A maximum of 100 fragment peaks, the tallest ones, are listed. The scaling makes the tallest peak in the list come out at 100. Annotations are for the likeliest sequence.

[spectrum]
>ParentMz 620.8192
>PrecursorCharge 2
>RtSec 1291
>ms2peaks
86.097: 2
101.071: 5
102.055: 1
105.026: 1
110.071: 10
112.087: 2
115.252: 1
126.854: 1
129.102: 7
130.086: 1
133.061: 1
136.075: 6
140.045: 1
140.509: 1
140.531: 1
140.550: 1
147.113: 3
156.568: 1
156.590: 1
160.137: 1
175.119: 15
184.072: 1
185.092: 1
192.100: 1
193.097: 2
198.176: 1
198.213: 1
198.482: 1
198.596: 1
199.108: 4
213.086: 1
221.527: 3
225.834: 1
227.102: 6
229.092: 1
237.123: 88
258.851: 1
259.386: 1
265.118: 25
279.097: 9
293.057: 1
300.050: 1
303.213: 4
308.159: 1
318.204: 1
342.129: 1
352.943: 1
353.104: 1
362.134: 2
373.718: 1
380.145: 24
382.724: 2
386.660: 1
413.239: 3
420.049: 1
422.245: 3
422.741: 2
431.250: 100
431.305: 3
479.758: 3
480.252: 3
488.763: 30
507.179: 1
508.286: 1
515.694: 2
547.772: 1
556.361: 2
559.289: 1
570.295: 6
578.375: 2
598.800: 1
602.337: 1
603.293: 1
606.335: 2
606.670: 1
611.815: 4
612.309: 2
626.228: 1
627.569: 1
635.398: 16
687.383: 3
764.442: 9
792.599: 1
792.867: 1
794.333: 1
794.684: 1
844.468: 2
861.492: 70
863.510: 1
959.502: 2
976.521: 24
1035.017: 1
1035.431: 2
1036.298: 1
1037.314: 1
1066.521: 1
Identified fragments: 102.055 E immonium, 112.087 R-NH3 immonium, 136.075 Y immonium, 175.119 y1, 185.092 DP-CO internal, 199.108 PE-CO internal, 213.086 DP internal, 227.102 PE internal, 237.123 a2, 265.118 b2, 279.097 YD internal, 303.213 y2, 318.204 y5^2, 342.129 DPE internal, 362.134 b3-H2O, 373.718 y6-H2O^2, 380.145 b3, 382.724 y6^2, 422.245 y7-H2O^2, 422.741 y7-NH3^2, 431.250 y7^2, 431.305 y3, 479.758 y8-H2O^2, 480.252 y8-NH3^2, 488.763 y8^2, 559.289 PEGFK internal, 570.295 y9^2, 578.375 y4, 611.815 prec-H2O^2, 612.309 prec-NH3^2, 635.398 y5, 687.383 PEGFKK internal, 764.442 y6, 844.468 y7-NH3, 861.492 y7, 959.502 y8-NH3, 976.521 y8, 1066.521 b9
Peptide: TYDPEGFKKR
Match probability: 0.99
Other possibilities: nothing close
Chemical formula: C56H85N15O17
Calculated monoisotopic mass: 1239.6248 Da
Precursor mass error: -0.8 ppm
Explained intensity: 83%
Bonds covered: 9 of 9
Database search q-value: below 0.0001
Neutral mass: 1239.624 Da

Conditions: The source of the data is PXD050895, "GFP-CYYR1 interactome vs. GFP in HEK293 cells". Species sampled: Homo sapiens. Experimental condition: strain: HEK293; material: cell lysate; extract: GFP-Trap affinity pull-down. For digestion, trypsin was used. Instrument: Q Exactive HF-X (fragmentation by HCD).